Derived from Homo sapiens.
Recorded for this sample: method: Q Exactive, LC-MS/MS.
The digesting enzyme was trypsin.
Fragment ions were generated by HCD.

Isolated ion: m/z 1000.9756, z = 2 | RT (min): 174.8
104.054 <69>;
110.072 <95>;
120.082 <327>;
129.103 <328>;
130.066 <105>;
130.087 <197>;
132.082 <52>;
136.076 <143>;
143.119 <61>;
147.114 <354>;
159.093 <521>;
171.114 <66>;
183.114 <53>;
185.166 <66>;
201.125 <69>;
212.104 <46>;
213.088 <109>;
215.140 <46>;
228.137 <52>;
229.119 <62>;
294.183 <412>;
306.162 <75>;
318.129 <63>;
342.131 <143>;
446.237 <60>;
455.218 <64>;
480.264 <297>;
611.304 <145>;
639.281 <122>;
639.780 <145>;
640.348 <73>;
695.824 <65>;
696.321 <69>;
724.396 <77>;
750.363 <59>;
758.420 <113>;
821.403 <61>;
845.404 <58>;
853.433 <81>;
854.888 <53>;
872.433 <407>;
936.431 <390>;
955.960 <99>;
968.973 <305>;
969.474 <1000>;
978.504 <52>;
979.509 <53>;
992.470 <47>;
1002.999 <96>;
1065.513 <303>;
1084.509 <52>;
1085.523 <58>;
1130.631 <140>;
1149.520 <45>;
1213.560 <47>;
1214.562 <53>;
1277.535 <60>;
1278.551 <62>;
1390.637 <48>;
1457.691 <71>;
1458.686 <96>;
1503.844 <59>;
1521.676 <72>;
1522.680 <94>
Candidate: M[Oxidation]REFGIADPDEIMWFK
Conf.: 0.99
Also possible: n/a
Formula: C91H133N21O26S2
Calculated mass: 1999.9172 Da
Precursor error: +9.7 ppm
Cleavages seen: 9 of 15
Protein match: Peroxisomal acyl-coenzyme A oxidase 1 (ACOX1, Q15067)
Organism: Homo sapiens
Order not shown by the fragments: M1-I6, P9-D10
Fragment assignments: 159.093 [W immonium]; 294.183 [y2]; 872.433 [b8-CH4SO]; 936.431 [b8]; 147.114 [y1]; 129.103 [y1-H2O]; 120.082 [F immonium]; 968.973 [prec-CH4SO 2+]; 1065.513 [y8]; 480.264 [y3]; 130.087 [y1-NH3]; 611.304 [y4]; 639.780 [b11 2+ isotope]; 342.131 [int. PDE]; 639.281 [b11 2+]; 213.088 [int. DP]; 1458.686 [b13-CH4SO isotope]; 1522.680 [b13 isotope]; 853.433 [y6]; 724.396 [y5]; 1521.676 [b13]; 1457.691 [b13-CH4SO]; 104.054 [M immonium]; 696.321 [b12 2+ isotope]; 171.114 [int. GI]; 695.824 [b12 2+]; 455.218 [int. PDEI]; 318.129 [int. MW]; 821.403 [b7]; 143.119 [int. GI-CO]; 750.363 [b6]; 1214.562 [b11-CH4SO isotope]; 1084.509 [b10-CH4SO]; 1390.637 [b12]; 1213.560 [b11-CH4SO]